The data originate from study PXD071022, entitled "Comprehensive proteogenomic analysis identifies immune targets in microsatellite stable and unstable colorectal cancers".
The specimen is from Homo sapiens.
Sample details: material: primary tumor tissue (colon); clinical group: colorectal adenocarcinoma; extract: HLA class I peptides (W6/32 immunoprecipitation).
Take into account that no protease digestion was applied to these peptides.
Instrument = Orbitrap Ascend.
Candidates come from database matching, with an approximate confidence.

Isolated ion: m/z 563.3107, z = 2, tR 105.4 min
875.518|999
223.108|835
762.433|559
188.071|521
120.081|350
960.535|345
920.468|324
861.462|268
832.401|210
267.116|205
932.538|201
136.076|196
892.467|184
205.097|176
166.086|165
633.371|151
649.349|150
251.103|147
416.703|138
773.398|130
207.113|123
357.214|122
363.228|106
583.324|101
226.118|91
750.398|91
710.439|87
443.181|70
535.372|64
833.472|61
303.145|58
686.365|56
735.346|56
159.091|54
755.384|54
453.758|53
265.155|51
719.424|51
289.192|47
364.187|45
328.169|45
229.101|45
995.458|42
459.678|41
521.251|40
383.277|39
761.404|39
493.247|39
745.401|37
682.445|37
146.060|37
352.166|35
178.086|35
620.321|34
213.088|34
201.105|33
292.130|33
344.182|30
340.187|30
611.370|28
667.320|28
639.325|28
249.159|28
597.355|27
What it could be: {"SYLLRPMVF": 0.99}
Chemical formula: C54H84N12O12S; Monoisotopic mass: 1124.6052 Da; Precursor mass error: +1.4 ppm; Share of listed intensity explained: 56%; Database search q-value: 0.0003; Source protein: Sodium/nucleoside cotransporter 2 (SLC28A2, O43868); Protein's organism: Homo sapiens; Precursor neutral mass: 1124.607 Da; Order not fixed by the main ion series: S1-Y2, P6-M7
Assigned peaks: F immonium 120.08, Y immonium 136.08, y1 166.09, int. PM-CO 201.11, a2 223.11, int. PM 229.10, b2 251.10, y2 265.16, int. PMV 328.17, b3 364.19, int. LLR 383.28, y4 493.25, b5 633.37, y5 649.35, y6-NH3 745.40, y6 762.43, a7 833.47, b7 861.46, y7 875.52, a8 932.54, b8 960.54